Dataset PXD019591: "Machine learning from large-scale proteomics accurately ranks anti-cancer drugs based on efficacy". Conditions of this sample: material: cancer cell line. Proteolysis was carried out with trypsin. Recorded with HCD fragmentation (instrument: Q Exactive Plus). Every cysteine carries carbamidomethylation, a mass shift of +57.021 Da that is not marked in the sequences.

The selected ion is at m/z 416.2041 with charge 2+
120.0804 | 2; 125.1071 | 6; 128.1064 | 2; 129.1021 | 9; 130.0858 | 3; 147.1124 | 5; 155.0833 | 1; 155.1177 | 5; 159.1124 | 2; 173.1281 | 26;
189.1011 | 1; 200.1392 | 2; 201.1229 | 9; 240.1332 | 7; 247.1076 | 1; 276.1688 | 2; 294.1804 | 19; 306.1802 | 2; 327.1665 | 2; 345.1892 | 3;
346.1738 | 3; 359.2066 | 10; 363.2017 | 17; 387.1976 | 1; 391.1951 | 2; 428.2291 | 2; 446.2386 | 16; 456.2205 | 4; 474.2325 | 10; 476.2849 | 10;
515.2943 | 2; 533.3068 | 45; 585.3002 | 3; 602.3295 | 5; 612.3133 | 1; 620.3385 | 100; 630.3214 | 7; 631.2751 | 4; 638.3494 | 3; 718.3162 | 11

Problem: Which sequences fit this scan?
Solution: LSGLS[Phospho]FK (near certain, 99%)

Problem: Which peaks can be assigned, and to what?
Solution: 120.0804 -> imm F, 129.1021 -> y1-H2O, 130.0858 -> y1-NH3, 147.1124 -> y1, 173.1281 -> a2, 201.1229 -> b2, 240.1332 -> b3-H2O, 276.1688 -> y2-H2O, 294.1804 -> y2, 363.2017 -> y3-H3PO4, 476.2849 -> y4-H3PO4, 533.3068 -> y5-H3PO4, 620.3385 -> y6-H3PO4, 718.3162 -> y6

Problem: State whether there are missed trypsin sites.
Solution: Zero missed sites.

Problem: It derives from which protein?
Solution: MARCKS-related protein (MARCKSL1, P49006), residues 100 to 106.

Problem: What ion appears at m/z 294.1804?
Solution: What appears at m/z 294.1804 is y2, namely the last 2 residues (FK), charge 1+.